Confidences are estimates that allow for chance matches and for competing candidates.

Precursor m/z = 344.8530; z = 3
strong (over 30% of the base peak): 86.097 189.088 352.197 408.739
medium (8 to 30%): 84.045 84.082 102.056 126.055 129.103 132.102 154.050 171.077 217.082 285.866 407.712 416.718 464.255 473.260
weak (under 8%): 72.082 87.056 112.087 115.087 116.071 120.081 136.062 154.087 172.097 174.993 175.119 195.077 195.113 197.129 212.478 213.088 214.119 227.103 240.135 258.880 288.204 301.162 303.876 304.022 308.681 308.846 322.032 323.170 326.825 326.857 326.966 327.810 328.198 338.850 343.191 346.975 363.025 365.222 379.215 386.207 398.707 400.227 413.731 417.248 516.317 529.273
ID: SESGRVERL - 99%
Modified residues: none
Calculated monoisotopic mass: 1031.5360 Da
Bonds covered: 7 of 8
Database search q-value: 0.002
Residues the ladder does not order: G4-R5
Peaks accounted for:
m/z 408.739: y7(2+)
m/z 189.088: a2
m/z 86.097: imm L/I
m/z 473.260: y8(2+)
m/z 132.102: y1
m/z 464.255: y8-H2O(2+)
m/z 217.082: b2
m/z 102.056: imm E
m/z 84.045: imm E-H2O
m/z 72.082: imm V
m/z 365.222: y6(2+)
m/z 516.317: y4
m/z 288.204: y2
m/z 301.162: int SGR
m/z 417.248: y3
m/z 328.198: y5-NH3(2+)
m/z 338.850: parent-H2O(3+)
m/z 112.087: imm R-NH3

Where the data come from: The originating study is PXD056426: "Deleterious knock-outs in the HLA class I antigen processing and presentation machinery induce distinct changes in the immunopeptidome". The sample material stems from Homo sapiens. Experimental condition: strain: HAP1; material: cultured cells; extract: HLA class I immunopeptides (W6/32 immunoprecipitation). No protease was used to prepare these peptides. Measured on Q Exactive HF (HCD).